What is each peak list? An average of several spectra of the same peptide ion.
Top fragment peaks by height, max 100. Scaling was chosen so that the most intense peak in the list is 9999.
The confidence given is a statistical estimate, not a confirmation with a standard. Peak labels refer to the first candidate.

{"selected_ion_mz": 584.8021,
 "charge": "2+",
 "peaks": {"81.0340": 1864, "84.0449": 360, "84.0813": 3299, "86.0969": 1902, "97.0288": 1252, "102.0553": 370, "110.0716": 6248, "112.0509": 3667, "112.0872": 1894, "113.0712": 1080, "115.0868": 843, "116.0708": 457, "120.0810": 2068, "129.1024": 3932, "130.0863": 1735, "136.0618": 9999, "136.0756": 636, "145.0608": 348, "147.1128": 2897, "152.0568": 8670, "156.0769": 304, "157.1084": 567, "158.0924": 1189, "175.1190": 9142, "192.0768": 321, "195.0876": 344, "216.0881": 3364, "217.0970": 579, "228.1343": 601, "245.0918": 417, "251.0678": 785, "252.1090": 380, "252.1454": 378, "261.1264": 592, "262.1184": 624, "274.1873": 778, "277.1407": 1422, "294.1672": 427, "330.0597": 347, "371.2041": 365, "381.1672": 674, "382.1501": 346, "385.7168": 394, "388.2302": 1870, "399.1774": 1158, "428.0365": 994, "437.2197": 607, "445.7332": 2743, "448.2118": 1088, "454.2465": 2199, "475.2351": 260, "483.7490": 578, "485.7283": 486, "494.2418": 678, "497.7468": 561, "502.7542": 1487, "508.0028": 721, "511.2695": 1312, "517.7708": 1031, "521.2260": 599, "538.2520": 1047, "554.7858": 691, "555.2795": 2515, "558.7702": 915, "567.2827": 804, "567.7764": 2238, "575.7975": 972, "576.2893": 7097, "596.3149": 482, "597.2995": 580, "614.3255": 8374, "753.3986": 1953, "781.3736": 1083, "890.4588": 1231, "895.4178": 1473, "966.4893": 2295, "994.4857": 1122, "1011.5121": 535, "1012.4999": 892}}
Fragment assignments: immonium E-H2O (84.0449) | immonium E (102.0553) | immonium H (110.0716) | immonium R-NH3 (112.0872) | immonium F (120.0810) | y(1)-H2O (157.1084) | y(1)-NH3 (158.0924) | y(1) (175.1190) | b(2)-NH3 (245.0918) | internal-NH (252.1090) | b(2) (262.1184) | y(2) (274.1873) | internal-HR (294.1672) | y(3)-NH3 (371.2041) | b(3)-H2O (381.1672) | b(3)-NH3 (382.1501) | y(6)²⁺ (385.7168) | y(3) (388.2302) | b(3) (399.1774) | y(7)-NH3²⁺ (445.7332) | b(7)²⁺ (448.2118) | y(7)²⁺ (454.2465) | b(8)²⁺ (497.7468) | y(8)-NH3²⁺ (502.7542) | y(8)²⁺ (511.2695) | b(4)-NH3 (538.2520) | b(4) (555.2795) | precursor-H2O²⁺ (575.7975) | precursor-NH3²⁺ (576.2893) | y(5)-H2O (596.3149) | y(5)-NH3 (597.2995) | y(5) (614.3255) | y(6)-NH3 (753.3986) | b(6) (781.3736) | y(7)-NH3 (890.4588) | b(7) (895.4178) | a(8) (966.4893) | b(8) (994.4857)
Suggested sequence: FNHRPENVR, confident
Mods: none; Bond coverage: 7 of 8; Protein match: UDP-N-acetylmuramate--L-alanine ligase (murC, P17952); Protein positions: 69-77; Organism: Escherichia coli; Order not shown by the fragments: P5-E6

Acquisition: Source organism: Escherichia coli. The method of fragmentation was HCD.